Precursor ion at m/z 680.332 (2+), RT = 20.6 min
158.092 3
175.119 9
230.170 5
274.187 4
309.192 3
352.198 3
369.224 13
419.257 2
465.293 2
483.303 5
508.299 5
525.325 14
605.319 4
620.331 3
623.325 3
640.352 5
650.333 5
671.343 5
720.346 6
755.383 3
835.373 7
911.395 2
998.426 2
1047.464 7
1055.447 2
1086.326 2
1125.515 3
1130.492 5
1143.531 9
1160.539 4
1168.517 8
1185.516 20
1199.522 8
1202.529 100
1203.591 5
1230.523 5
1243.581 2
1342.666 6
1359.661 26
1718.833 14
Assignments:
175.119	y1
911.395	y11
998.426	y12
620.331	b5
158.092	y1-NH3
1359.661	p
Candidates, best first: {"[TMTpro]-GSGGGYGGGSGSR": 0.90}
Modifications: a TMTpro tag on the N-terminus
Intensity explained: 14%
Backbone bonds with an ion: 4 of 12
Protein: Keratin, type I cytoskeletal 9 (KRT9, P35527)
Species: Homo sapiens
Precursor neutral mass: 1358.649 Da
Order not shown by the fragments: Y6-S12

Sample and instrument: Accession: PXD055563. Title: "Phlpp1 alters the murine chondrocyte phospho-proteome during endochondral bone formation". Species of origin: Mus musculus. The sample: material: chondrocytes; extract: total protein (unenriched); fraction: 06. Cleaved with trypsin. The peptides were measured on Orbitrap Fusion Lumos.